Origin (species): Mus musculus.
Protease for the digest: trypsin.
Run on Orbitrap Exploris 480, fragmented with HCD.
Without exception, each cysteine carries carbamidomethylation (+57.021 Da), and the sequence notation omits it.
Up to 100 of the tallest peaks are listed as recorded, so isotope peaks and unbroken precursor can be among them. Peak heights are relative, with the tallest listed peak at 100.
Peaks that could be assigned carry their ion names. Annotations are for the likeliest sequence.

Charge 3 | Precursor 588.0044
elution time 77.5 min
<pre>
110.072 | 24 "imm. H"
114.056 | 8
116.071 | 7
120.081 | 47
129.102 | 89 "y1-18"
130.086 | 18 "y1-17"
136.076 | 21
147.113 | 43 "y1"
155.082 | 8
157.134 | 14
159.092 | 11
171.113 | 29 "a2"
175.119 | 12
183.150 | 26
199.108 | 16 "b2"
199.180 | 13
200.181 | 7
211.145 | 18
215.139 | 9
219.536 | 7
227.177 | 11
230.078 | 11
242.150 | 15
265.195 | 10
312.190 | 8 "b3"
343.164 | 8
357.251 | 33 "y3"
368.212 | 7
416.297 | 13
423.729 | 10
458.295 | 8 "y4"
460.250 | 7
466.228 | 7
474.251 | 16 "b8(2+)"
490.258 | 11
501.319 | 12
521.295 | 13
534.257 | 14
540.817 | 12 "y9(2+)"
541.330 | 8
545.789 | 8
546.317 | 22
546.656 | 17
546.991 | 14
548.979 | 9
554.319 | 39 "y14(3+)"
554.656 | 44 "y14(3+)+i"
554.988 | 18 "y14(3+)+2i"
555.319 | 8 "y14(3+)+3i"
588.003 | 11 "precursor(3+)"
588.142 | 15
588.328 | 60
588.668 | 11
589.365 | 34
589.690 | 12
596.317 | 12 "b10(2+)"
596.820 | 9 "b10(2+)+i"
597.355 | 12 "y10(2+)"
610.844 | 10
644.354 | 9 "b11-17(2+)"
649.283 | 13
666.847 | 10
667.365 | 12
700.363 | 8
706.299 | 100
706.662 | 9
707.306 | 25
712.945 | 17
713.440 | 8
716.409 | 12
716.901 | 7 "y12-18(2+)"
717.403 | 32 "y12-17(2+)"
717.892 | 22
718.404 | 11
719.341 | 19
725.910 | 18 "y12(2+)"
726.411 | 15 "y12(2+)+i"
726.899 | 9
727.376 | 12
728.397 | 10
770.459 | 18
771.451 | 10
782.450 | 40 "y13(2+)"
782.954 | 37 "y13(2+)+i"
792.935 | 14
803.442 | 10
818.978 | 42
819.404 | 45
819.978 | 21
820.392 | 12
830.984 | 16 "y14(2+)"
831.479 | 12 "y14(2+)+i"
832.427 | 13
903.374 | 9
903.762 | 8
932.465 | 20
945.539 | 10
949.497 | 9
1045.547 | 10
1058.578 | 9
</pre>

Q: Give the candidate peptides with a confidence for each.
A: {"TPLQELHQMILTPIK": "near certain"}
Apparently also in the isolation window: NDLGVGYLLLGDNDSAK, 3+, precursor 588.63. Ions: 230.08 = b2, 343.16 = b3, 534.26 = y5, 649.28 = y6, 706.30 = y7, 719.34 = b7, 832.43 = b8, 932.47 = y9, 1045.55 = y10